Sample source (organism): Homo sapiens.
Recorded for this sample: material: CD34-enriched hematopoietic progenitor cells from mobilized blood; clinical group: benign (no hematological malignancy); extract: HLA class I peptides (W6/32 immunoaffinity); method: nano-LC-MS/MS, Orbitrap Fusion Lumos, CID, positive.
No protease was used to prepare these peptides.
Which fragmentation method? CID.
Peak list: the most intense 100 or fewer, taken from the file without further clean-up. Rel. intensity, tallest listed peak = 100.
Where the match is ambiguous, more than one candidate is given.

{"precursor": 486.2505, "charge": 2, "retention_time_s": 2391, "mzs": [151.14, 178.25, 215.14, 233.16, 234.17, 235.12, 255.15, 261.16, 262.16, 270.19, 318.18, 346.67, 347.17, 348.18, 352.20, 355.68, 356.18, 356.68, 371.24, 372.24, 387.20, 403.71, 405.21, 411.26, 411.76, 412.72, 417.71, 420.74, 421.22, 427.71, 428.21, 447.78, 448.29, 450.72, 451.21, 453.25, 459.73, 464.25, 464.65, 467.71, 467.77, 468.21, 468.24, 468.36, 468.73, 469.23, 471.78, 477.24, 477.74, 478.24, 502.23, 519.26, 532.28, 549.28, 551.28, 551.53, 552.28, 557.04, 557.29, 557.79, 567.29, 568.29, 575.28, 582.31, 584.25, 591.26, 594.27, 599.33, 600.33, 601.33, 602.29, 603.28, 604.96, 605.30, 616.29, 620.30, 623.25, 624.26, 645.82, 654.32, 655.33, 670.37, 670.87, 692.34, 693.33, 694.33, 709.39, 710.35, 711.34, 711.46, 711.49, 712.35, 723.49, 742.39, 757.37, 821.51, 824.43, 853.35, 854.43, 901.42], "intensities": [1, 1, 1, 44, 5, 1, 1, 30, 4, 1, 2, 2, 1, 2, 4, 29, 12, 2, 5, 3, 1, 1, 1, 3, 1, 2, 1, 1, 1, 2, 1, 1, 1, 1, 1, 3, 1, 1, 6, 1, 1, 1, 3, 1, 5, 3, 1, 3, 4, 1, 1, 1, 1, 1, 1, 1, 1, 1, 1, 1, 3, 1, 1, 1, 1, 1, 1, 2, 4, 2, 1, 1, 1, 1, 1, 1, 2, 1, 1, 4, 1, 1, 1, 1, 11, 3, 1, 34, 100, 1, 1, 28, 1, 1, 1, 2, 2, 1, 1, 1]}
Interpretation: FLGSNTPHV
Confidence: confident
Calculated mass: 970.4872 Da | Precursor mass error: -0.8 ppm | Cleavages seen: 8 of 8 | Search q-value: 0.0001 | From protein: Inositol 1,4,5-trisphosphate-gated calcium channel ITPR2 (ITPR2, Q14571) | Species: Homo sapiens | Observed mass: 970.486 Da
Annotation:
233.16	a2
234.17	a2 13C
235.12	PH internal
255.15	y2
261.16	b2
262.16	b2 13C
318.18	b3
352.20	y3
387.20	b4-H2O
403.71	y8-H2O^2+
405.21	b4
412.72	y8^2+
427.71	b8^2+
428.21	b8^2+ 13C
453.25	y4
477.24	p-H2O^2+
502.23	b5-NH3
519.26	b5
549.28	y5-H2O
567.29	y5
568.29	y5 13C
602.29	b6-H2O
603.28	b6-NH3
620.30	b6
654.32	y6
655.33	y6 13C
693.33	y7-H2O
694.33	y7-H2O 13C
711.34	y7
712.35	y7 13C
824.43	y8